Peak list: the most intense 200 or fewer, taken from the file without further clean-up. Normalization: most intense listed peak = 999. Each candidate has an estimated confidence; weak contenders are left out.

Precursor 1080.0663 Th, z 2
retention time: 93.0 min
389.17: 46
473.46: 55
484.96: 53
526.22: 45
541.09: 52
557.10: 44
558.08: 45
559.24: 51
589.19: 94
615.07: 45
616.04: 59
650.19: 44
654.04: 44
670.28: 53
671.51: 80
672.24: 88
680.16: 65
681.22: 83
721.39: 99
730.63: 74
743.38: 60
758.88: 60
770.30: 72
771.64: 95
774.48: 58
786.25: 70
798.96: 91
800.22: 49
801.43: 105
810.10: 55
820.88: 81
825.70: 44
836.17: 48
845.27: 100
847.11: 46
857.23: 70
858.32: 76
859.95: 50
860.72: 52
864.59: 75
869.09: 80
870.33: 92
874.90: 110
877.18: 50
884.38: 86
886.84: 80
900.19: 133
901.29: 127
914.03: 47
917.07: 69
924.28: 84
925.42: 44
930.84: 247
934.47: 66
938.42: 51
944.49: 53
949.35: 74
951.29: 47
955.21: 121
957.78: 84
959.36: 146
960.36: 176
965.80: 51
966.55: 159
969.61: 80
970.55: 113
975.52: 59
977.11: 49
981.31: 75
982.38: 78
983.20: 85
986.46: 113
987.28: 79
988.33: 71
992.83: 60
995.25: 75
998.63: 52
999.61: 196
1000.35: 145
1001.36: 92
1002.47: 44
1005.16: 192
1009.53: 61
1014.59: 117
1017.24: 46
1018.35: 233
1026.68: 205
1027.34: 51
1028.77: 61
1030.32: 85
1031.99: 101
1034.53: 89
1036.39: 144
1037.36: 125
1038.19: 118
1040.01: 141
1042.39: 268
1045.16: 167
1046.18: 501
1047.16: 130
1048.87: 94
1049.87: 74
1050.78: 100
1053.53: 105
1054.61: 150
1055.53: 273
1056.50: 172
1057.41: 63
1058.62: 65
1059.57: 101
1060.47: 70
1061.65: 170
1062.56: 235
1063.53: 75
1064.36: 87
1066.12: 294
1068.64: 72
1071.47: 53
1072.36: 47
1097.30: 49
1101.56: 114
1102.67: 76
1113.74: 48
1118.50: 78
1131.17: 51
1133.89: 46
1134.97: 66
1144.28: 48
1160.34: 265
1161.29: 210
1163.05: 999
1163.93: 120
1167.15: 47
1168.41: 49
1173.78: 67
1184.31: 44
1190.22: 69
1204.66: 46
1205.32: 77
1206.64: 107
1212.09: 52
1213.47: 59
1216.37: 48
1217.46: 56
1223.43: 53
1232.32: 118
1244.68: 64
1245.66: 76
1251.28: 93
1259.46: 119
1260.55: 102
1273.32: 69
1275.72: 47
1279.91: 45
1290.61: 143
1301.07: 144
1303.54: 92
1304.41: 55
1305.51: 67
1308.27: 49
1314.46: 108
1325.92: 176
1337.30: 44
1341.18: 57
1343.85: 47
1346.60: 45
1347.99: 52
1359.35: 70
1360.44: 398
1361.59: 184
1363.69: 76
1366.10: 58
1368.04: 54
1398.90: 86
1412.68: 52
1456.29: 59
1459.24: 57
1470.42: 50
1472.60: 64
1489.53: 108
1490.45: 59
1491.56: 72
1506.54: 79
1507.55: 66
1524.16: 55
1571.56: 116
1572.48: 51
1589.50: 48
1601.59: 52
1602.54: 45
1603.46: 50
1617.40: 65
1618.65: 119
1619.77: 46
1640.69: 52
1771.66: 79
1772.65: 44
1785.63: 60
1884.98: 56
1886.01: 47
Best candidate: [Carbamidomethyl]-IEKELETVC[Carbamidomethyl]NDVLALLDK (prob. 80%)
Fragment ions: {"559.24": "y(5)", "672.24": "y(6)", "1000.35": "y(9)", "1160.34": "y(10)", "1259.46": "y(11)", "1360.44": "y(12)", "1489.53": "y(13)", "557.10": "b(4)", "670.28": "b(5)", "900.19": "b(7)", "1273.32": "b(10)", "981.31": "b(8)-H2O", "1470.42": "b(12)-NH3", "1001.36": "y(9) isotope", "1161.29": "y(10) isotope", "1260.55": "y(11) isotope", "1361.59": "y(12) isotope", "1490.45": "y(13) isotope"}

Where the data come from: The proteins underwent trypsin digestion. The technique used to fragment the peptides was CID. MS2 resolution: low (0.5 m/z tolerance).